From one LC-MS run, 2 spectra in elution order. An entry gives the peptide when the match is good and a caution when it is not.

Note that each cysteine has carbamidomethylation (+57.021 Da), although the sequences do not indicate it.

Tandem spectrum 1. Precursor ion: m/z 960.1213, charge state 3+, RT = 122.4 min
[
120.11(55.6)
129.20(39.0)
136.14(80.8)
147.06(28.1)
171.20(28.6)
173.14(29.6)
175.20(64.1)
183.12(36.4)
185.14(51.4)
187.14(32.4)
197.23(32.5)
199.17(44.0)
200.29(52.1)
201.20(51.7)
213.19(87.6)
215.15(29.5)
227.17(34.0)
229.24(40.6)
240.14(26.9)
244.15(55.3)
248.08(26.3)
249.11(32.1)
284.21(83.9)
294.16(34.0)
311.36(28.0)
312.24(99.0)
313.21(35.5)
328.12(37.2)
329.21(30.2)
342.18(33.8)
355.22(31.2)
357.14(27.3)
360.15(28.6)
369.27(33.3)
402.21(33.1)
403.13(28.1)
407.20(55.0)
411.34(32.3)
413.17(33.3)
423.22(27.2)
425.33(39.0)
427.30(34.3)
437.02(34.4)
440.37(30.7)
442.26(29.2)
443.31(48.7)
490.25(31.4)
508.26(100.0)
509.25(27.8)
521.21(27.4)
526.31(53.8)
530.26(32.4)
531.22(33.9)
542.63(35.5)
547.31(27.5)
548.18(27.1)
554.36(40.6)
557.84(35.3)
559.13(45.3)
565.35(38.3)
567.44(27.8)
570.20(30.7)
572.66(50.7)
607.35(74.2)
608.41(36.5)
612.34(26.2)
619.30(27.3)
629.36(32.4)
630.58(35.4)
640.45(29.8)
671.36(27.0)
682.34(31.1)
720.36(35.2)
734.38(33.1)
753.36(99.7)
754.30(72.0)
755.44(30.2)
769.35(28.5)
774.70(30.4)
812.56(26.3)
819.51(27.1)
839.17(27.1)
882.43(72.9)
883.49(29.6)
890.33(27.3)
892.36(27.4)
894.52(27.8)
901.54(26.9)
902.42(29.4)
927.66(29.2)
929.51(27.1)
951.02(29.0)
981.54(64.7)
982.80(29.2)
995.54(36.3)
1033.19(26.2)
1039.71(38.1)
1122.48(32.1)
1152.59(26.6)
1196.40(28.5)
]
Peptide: SRASRMYEFSDMAEVESTLEQLAAR as its M+1 isotope
Probability: 30%
Alternative assignments: LVMVVSQTFGCRAYYDWREMPGGR 5%
Peak labels, assuming the first:
120.11,F immonium
136.14,Y immonium
175.20,y1
244.15,b2
402.21,b4
671.36,b6-18
774.70,y14^2+
901.54,y8
981.54,b8
1039.71,b18^2+

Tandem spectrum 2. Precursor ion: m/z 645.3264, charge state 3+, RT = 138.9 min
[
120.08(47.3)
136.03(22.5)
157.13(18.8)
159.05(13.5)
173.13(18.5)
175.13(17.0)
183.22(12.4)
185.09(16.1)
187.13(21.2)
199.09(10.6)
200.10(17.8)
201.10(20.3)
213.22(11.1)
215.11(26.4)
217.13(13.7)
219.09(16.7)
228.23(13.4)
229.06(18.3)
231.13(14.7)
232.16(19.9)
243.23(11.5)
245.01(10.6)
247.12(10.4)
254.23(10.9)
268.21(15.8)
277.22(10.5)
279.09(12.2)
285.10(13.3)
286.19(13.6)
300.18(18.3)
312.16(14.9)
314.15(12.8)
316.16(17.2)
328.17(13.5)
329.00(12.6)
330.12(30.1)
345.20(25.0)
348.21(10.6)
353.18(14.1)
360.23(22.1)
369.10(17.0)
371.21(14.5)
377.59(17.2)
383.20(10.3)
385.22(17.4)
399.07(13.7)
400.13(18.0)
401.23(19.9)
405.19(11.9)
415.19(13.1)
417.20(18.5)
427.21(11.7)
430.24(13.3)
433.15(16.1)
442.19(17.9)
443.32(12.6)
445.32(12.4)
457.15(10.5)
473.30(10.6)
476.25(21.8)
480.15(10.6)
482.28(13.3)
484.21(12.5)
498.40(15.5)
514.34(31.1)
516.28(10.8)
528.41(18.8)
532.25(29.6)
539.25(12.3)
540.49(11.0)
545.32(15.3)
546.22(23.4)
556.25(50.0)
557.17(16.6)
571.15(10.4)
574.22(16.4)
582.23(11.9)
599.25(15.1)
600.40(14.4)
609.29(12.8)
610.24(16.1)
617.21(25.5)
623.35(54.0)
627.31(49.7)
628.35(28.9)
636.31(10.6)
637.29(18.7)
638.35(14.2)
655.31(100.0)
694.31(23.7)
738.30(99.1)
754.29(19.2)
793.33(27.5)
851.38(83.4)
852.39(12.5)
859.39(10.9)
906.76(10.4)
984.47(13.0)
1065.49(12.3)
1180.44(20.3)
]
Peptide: (ac)-LTNANVVDDVIDFMLGR
Probability: 60%
Peak labels:
120.08,F immonium
157.13,y1-18
175.13,y1
215.11,y2-17
232.16,y2
328.17,y3-17 or b6^2+
345.20,y3
353.18,b3-18
371.21,b3
442.19,b4
476.25,y4
539.25,b5-17
556.25,b5
557.17,b5 M+1
623.35,y5
627.31,a6
637.29,b6-18
655.31,b6
738.30,y6
851.38,y7
852.39,y7 M+1
984.47,b9
1065.49,y9

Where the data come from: The protease here was trypsin. Recorded on Orbitrap Fusion Lumos. Fragments were measured at unit resolution, so match them within 0.5 m/z.